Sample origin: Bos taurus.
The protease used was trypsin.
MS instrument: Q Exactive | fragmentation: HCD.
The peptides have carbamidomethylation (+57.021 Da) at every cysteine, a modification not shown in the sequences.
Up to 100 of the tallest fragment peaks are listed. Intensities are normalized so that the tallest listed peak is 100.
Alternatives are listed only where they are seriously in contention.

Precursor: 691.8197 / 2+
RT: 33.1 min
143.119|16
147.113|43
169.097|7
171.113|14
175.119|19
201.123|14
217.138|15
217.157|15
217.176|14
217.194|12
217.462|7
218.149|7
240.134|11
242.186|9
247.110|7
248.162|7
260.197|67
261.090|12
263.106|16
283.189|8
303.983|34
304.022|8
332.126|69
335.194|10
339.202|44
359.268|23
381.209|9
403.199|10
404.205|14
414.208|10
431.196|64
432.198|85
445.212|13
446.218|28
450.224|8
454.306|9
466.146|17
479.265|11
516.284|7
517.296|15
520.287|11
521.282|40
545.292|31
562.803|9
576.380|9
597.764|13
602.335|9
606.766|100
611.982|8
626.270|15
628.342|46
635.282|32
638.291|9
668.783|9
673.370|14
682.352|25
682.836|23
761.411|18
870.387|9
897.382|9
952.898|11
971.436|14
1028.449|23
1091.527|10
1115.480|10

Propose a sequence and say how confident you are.
LGPSGTM(ox)CLDSTK
Confidence: 99%

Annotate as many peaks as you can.
147.113 = y(1), 248.162 = y(2), 335.194 = y(3), 450.224 = y(4), 870.387 = y(7), 971.436 = y(8), 1028.449 = y(9), 1115.480 = y(10), 606.766 = y(11)++, 635.282 = y(12)++, 171.113 = b(2), 545.292 = y(5)-H2O, 597.764 = y(11)-H2O++, 626.270 = y(12)-H2O++, 143.119 = a(2), 466.146 = internal GTM(ox)C